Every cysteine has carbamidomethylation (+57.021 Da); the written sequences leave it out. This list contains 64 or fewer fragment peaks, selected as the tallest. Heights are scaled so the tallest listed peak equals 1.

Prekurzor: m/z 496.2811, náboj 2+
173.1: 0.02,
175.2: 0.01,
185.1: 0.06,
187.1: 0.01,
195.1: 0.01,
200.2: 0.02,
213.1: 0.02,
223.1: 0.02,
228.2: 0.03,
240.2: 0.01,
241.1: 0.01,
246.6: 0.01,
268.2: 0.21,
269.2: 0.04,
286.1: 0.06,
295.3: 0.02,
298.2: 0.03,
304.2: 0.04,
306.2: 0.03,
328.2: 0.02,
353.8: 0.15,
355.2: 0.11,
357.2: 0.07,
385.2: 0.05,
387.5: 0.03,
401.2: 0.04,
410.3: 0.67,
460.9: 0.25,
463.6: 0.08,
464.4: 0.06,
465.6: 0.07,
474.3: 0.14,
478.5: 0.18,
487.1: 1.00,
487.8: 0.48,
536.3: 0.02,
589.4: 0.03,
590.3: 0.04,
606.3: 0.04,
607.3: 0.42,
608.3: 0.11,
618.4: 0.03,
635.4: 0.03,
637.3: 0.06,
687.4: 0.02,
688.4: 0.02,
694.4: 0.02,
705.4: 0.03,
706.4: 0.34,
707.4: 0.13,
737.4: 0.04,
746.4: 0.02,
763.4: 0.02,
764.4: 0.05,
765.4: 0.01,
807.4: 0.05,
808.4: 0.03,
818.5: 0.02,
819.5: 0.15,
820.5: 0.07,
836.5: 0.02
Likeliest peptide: ATLVDHGIR[Label:13C(6)15N(4)] - confident, 99%
Mass error: -1.0 ppm | Cleavages seen: 7 of 8 | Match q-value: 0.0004 | Order not fixed by the main ion series: D5-H6
Fragment annotation:
185.1: y1+
298.2: y2+
355.2: y3+
607.3: y5+
304.2: y5++
706.4: y6+
353.8: y6++
819.5: y7+
410.3: y7++
460.9: y8++
173.1: b2+
286.1: b3+
385.2: b4+
637.3: b6+
694.4: b7+
807.4: b8+
474.3: y4-H2O+
589.4: y5-H2O+
590.3: y5-NH3+
688.4: y6-H2O+
268.2: b3-H2O+
357.2: a4+
487.1: parent-H2O++
608.3: y5+ 13C
707.4: y6+ 13C
808.4: b8+ 13C
820.5: y7+ 13C

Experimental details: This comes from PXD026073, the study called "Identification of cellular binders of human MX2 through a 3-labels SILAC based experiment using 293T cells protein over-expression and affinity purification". Sample origin: Homo sapiens. Conditions of this sample: strain: 293T; material: cell lysate; extract: streptavidin affinity purification. Digestion protease: trypsin. For these measurements the instrument was LTQ Orbitrap Velos. The fragment scans are low resolution (about ±0.5 m/z).